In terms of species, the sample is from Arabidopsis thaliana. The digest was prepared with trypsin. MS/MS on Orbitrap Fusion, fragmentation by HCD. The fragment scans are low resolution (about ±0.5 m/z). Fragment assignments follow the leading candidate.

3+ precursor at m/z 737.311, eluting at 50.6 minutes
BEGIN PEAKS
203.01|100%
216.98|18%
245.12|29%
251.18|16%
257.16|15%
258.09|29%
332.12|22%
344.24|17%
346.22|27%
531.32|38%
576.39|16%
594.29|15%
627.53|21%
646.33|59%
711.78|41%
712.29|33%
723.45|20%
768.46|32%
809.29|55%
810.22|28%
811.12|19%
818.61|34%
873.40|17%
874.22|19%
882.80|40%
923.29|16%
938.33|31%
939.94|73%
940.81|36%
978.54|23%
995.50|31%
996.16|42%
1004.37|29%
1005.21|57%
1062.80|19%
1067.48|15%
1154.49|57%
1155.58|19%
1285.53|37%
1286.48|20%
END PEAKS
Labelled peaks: {"y3 +AQK": 346.22, "y5 +NA": 531.32, "y6 +D": 646.33, "y7 +Y": 809.29, "y8 +E": 938.33, "y9 +E": 1067.48, "y10 +S": 1154.49, "y11 +M": 1285.53, "y12++ +H": 711.78, "y13++ +L": 768.46, "y15++ +EV": 882.80, "y16++ +D": 939.94, "y17++ +E": 1004.37, "b2 +SD": 203.01, "b3 +E": 332.12, "y2-H2O": 257.16, "y2-NH3": 258.09, "y15-H2O++": 873.40, "y7 isotope": 810.22, "y10 isotope": 1155.58, "y11 isotope": 1286.48}
Putative IDs: {"SDEDEVLHMSEEYDNAAQK": "secure"}
Modifications: none; Monoisotopic mass: 2208.9117 Da; Bonds covered: 13 of 18; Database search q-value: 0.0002; Observed mass: 2208.911 Da; Order taken from the database: S1-D2, E5-V6, N15-A16, A17-K19